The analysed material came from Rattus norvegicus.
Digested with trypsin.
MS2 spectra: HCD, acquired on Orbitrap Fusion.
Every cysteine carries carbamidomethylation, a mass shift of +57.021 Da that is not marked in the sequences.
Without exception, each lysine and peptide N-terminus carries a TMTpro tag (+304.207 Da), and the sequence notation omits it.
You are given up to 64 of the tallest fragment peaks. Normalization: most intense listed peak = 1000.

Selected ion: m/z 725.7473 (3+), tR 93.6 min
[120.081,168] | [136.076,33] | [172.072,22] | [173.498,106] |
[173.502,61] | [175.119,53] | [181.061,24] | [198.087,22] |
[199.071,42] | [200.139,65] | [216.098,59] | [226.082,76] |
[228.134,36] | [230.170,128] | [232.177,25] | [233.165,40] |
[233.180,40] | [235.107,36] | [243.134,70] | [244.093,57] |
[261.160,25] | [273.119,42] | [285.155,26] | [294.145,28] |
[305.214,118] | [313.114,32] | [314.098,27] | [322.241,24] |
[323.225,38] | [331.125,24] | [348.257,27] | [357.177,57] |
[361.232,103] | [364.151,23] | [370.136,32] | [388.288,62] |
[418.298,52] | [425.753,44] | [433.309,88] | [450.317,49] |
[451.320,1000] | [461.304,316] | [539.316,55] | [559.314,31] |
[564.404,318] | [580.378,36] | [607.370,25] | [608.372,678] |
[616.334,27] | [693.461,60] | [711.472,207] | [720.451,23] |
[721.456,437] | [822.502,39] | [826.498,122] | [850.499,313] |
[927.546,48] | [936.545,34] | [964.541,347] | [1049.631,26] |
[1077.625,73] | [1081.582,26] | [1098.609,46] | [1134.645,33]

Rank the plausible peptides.
1. GVFLENLGNTDFIK (confidence 0.99)

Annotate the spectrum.
120.081 [imm. F], 172.072 [int(GN)], 198.087 [int(NT-H2O)], 200.139 [int(NL-CO)], 216.098 [int(NT)], 226.082 [int(EN-H2O)], 228.134 [int(NL)], 233.165 [int(FL-CO)], 243.134 [int(LE)], 244.093 [int(EN)], 261.160 [int(FL)], 273.119 [int(GNT)], 285.155 [int(NLG)], 305.214 [tag ion], 313.114 [int(NTD-H2O)], 331.125 [int(NTD)], 357.177 [int(LEN)], 364.151 [int(TDF)], 433.309 [a2], 451.320 [y1], 461.304 [b2], 564.404 [y2], 580.378 [a3], 608.372 [b3], 693.461 [y3-H2O], 711.472 [y3], 721.456 [b4], 822.502 [a5], 826.498 [y4], 850.499 [b5], 927.546 [y5], 936.545 [a6], 964.541 [b6], 1049.631 [a7], 1077.625 [b7], 1081.582 [y7-NH3], 1098.609 [y7], 1134.645 [b8]

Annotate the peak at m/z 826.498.
The m/z 826.498 peak is y4, meaning the last 4 residues (DFIK), charge 1+.

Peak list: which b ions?
b2, b3, b4, b5, b6, b7 and b8.